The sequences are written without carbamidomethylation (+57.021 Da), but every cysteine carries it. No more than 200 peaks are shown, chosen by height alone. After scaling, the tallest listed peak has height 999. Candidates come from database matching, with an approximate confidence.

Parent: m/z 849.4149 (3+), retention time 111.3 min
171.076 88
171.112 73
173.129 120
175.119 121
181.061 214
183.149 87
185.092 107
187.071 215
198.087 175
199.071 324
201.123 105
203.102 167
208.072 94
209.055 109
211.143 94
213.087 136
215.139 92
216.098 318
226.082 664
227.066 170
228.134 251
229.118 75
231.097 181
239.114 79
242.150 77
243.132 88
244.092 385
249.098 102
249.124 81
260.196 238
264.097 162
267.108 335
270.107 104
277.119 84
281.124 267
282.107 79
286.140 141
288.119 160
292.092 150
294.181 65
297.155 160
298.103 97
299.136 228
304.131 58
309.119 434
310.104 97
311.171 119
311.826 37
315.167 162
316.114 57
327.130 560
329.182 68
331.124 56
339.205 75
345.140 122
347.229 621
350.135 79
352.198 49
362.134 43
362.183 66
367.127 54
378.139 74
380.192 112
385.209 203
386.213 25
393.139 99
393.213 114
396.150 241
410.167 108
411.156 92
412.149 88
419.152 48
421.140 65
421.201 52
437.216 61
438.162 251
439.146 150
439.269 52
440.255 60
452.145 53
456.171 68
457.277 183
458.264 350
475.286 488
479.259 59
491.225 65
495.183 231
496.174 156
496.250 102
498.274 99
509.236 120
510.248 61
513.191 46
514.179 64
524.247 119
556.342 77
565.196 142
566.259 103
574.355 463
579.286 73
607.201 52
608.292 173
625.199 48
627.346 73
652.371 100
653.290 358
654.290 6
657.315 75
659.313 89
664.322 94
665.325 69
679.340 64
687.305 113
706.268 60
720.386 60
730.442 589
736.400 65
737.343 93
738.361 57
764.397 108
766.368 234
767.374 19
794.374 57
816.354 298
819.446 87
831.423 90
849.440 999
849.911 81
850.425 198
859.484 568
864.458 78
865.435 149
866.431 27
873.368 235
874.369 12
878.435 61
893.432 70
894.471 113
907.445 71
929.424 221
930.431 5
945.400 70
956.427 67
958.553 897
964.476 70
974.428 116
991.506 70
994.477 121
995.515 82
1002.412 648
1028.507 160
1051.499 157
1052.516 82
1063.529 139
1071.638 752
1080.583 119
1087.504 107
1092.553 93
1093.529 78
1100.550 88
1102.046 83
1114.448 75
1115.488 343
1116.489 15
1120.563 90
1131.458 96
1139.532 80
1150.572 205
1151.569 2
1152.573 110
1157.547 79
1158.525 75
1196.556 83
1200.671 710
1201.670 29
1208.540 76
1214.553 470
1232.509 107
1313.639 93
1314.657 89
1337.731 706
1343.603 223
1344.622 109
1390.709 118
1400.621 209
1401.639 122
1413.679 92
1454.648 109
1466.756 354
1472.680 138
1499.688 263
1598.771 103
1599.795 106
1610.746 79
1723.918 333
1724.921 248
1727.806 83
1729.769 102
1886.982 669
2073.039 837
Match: ENTEGEYSGIEHEIVEGVVQSIK
ID confidence: secure, 99%
Alternatives: none
Elemental formula: C109H172N28O42
Precursor error: +1.8 ppm
Explained intensity: 47%
Bond coverage: 15 of 22
Stretches of unproven order: E1-N2, G5-E6, S8-E11, G17-V18, I22-K23
Peak identities: 171.11 internal-GI, 173.13 internal-SI-CO, 187.07 internal-EG, 201.12 internal-SI, 203.10 internal-TE-CO, 213.09 internal-TE-H2O, 215.14 internal-IE-CO, 216.10 a2, 226.08 b2-H2O, 227.07 b2-NH3, 228.13 internal-VQ, 229.12 internal-VE, 231.10 internal-TE, 239.11 internal-EH-CO, 243.13 internal-IE, 244.09 b2, 249.10 internal-EH-H2O, 260.20 y2, 267.11 internal-EH, 270.11 internal-TEG-H2O, 286.14 internal-VEG, 288.12 internal-TEG, 297.16 internal-VQS-H2O, 298.10 internal-EGE-H2O, 311.17 internal-QSI-H2O, 315.17 internal-VQS, 316.11 internal-EGE, 327.13 b3-H2O, 329.18 internal-QSI, 345.14 b3, 347.23 y3, 350.14 internal-GEY, 362.18 internal-IEH-H2O, 378.14 internal-EHE-H2O, 380.19 internal-IEH, 385.21 internal-VEGV, 386.21 internal-VEGV iso1, 396.15 internal-EHE, 437.22 internal-GIEH, 456.17 b4-H2O, 457.28 y4-H2O, 458.26 y4-NH3, 475.29 y4, 479.26 internal-HEIV, 509.24 internal-IEHE, 513.19 b5-H2O, 514.18 b5-NH3, 556.34 y5-H2O, 574.36 y5, 730.44 y7, 859.48 y8, 958.55 y9, 1028.51 y19-NH3^2, 1071.64 y10, 1200.67 y11, 1201.67 y11 iso1, 1337.73 y12, 1723.92 y16, 1724.92 y16 iso1, 1886.98 y17, 2073.04 y19

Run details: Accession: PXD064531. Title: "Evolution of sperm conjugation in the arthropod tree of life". Conditions of this sample: organism: Cuerna striata; material: spermatostyles (pooled from several males); extract: SDS-PAGE gel slice, in-gel tryptic digest; fraction: gel slice 2. Digestion enzyme: trypsin. The experiment used Orbitrap Fusion Lumos as its mass spectrometer.